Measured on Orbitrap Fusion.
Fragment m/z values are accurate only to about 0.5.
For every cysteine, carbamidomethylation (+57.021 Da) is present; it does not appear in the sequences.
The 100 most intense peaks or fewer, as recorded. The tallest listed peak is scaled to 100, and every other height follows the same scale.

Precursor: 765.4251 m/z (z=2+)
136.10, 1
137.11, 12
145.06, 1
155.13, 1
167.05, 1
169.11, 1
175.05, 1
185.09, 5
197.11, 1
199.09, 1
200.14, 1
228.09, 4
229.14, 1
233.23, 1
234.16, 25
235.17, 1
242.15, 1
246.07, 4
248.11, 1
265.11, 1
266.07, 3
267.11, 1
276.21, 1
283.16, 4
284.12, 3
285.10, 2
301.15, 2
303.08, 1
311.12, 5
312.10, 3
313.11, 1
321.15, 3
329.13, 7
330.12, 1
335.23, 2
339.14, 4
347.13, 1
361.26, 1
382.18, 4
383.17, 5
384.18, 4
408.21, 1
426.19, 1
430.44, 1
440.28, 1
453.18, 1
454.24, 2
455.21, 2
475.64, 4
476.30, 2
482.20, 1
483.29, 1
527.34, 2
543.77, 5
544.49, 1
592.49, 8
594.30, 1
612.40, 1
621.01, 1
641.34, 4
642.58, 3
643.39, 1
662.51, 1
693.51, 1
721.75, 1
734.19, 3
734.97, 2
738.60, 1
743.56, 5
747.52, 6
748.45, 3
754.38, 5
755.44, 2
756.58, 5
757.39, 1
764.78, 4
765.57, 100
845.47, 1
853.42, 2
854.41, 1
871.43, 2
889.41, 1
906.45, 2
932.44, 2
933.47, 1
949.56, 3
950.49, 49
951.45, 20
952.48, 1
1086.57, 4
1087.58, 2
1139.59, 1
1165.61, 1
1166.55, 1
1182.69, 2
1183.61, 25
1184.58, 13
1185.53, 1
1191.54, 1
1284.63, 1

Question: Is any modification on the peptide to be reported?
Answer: Yes; a heavy SILAC label on K6 and a heavy SILAC label on R15.

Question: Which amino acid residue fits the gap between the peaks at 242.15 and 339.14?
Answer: Taking the difference yields 96.99, in agreement with proline (P), residue mass 97.05.

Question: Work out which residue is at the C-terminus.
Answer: Arginine (R)

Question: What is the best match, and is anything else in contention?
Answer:
* SGTTPK[+8.0142]PVINSTPGR[+10.0083] [0.99]

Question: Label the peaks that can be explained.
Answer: 145.06 is b2, 185.09 is y1, 228.09 is b3-H2O, 242.15 is y2, 246.07 is b3, 321.15 is y3-H2O, 329.13 is b4-H2O, 339.14 is y3, 347.13 is b4, 426.19 is b5-H2O, 440.28 is y4, 475.64 is y9^2+, 527.34 is y5, 543.77 is y10^2+, 592.49 is y11^2+, 641.34 is y6, 754.38 is y7, 755.44 is y7 isotope, 756.58 is p-H2O^2+, 853.42 is y8, 854.41 is y8 isotope, 871.43 is b9-H2O, 932.44 is y9-H2O, 950.49 is y9, 951.45 is y9 isotope, 1086.57 is y10, 1087.58 is y10 isotope, 1165.61 is y11-H2O, 1166.55 is y11-H2O isotope, 1183.61 is y11, 1184.58 is y11 isotope, 1284.63 is y12